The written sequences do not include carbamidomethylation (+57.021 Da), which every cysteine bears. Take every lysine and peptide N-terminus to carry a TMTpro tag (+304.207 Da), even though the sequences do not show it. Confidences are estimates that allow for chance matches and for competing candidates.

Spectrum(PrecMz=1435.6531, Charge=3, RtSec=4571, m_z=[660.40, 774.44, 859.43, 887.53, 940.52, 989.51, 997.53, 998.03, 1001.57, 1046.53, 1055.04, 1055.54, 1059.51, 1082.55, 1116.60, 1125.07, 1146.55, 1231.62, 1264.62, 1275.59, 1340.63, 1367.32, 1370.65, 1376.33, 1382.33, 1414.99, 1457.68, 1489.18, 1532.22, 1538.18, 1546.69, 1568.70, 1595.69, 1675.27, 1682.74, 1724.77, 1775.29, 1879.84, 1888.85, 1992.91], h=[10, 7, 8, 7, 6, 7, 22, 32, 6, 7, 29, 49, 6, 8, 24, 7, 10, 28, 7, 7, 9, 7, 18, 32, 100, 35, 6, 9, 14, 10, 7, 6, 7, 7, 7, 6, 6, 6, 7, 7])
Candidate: QNINLNDDNTKDDAS[Phospho]NYNYEESAECTM[Oxidation]K
Est. probability: 65%
Other possibilities: QNINLNDDNTKDDASNY[Phospho]NYEESAECTM[Oxidation]K (confidence 15%); QNINLNDDNTKDDASNYNY[Phospho]EESAECTM[Oxidation]K (confidence 15%)
Localization is not certain.
Protein: MCL1 domain-containing protein, putative (PF3D7_1305000, Q8IER6); Neutral mass: 4303.937 Da
Peak annotations, assuming the first:
y4 859.43
y6 1059.51
y7 1146.55
y8 1275.59
y26²⁺ 1879.84
b3 660.40
b4 774.44
b5 887.53
b6 1001.57
b7 1116.60
b8 1231.62
b12²⁺ 997.53
b13²⁺ 1055.04
y7-CH4SO 1082.55
y9-CH4SO 1340.63
b13-NH3²⁺ 1046.53
b15-H3PO4²⁺ 1125.07
b12²⁺ iso1 998.03
b13²⁺ iso1 1055.54

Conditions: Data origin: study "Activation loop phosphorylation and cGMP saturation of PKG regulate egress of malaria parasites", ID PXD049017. The sample is from Plasmodium falciparum 3D7. Sample conditions: strain: 3D7; material: schizonts; treatment: compound 2 for 2 h then washout for 15 min; extract: phosphopeptides (SMOAC TiO2 and Fe-NTA), high pH reversed-phase fraction; tmt mix: PKG-GFP control, pkg T695A and pkg T695E lines (rapamycin treated), 3 biological x 2 technical replicates; fraction: 4. The protease here was trypsin. Fragmentation by CID; spectra measured on Orbitrap Eclipse.